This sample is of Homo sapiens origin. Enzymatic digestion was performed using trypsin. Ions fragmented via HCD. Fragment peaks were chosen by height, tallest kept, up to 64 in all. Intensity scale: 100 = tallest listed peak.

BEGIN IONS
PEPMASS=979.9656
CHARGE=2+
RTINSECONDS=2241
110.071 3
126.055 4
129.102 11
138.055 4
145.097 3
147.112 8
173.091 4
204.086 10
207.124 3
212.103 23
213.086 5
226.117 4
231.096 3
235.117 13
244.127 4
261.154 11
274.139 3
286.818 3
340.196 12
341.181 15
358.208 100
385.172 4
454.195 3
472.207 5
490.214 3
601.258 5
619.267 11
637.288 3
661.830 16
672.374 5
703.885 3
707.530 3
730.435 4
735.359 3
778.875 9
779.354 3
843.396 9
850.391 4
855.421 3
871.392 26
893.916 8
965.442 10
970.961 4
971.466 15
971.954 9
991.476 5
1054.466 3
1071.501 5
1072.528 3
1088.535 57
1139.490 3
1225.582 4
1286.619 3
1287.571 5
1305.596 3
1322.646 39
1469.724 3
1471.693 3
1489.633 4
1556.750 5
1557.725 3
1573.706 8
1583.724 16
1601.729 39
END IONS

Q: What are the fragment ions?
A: 110.071 imm(H) | 129.102 y1-18 | 145.097 a2 | 147.112 y1 | 173.091 b2 | 207.124 internal PH-28 | 212.103 internal PN | 213.086 internal TE-18 | 231.096 internal TE | 235.117 internal PH | 244.127 y2-17 | 261.154 y2 | 274.139 b3 | 340.196 y3-18 | 341.181 y3-17 | 358.208 y3 | 385.172 b4-18 | 472.207 b5-18 | 490.214 b5 | 619.267 b6-18 | 637.288 b6 | 661.830 y12^2+ | 672.374 y6 | 735.359 y13^2+ | 778.875 y14^2+ | 843.396 y15^2+ | 871.392 b8 | 893.916 y16^2+ | 970.961 precursor-18^2+ | 971.466 precursor-17^2+ | 991.476 y9 | 1071.501 y10-17 | 1088.535 y10 | 1225.582 y11 | 1287.571 b12 | 1322.646 y12 | 1469.724 y13 | 1556.750 y14 | 1583.724 b15-18 | 1601.729 b15

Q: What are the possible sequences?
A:
- TATESFPHPGFN(deam)NSLPNK [secure, 98%]